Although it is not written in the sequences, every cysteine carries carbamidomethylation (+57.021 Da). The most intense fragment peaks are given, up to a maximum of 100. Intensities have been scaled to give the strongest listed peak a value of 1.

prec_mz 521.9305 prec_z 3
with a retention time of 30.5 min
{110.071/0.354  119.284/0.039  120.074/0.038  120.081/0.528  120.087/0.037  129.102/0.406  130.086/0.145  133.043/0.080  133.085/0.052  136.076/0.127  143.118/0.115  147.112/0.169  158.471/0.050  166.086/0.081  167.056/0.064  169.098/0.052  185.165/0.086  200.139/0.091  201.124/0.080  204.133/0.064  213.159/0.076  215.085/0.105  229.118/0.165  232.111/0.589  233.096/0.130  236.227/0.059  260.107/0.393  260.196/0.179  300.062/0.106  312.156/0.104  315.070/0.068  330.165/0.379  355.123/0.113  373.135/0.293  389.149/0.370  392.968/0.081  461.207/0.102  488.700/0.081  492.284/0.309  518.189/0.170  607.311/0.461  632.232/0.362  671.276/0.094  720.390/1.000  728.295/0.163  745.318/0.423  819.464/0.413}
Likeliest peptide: CVEENIVLDTMLK (99%)
Modifications: only the fixed ones | Calculated monoisotopic mass: 1562.7684 Da | Share of listed intensity explained: 77% | Bonds covered: 10 of 12 | Measured neutral mass: 1562.770 Da | Residues whose order the peaks leave open: C1-V2, T10-M11
Annotation: 720.390 -> y6, 232.111 -> a2, 607.311 -> y5, 745.318 -> b6, 819.464 -> y7, 129.102 -> y1-H2O, 260.107 -> b2, 330.165 -> internal LDT, 389.149 -> b3, 632.232 -> b5, 492.284 -> y4, 373.135 -> internal EEN, 260.196 -> y2, 518.189 -> b4, 147.112 -> y1, 229.118 -> internal VE, 728.295 -> b6-NH3, 130.086 -> y1-NH3, 233.096 -> internal TM, 355.123 -> internal EEN-H2O, 215.085 -> internal TM-H2O, 312.156 -> internal LDT-H2O, 461.207 -> internal LDTM, 185.165 -> internal IV-CO, 133.043 -> a1, 201.124 -> internal VE-CO, 213.159 -> internal IV

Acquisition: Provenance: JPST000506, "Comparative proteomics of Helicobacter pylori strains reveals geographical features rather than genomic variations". Recorded for this sample: organism: Helicobacter pylori. Digestion: trypsin.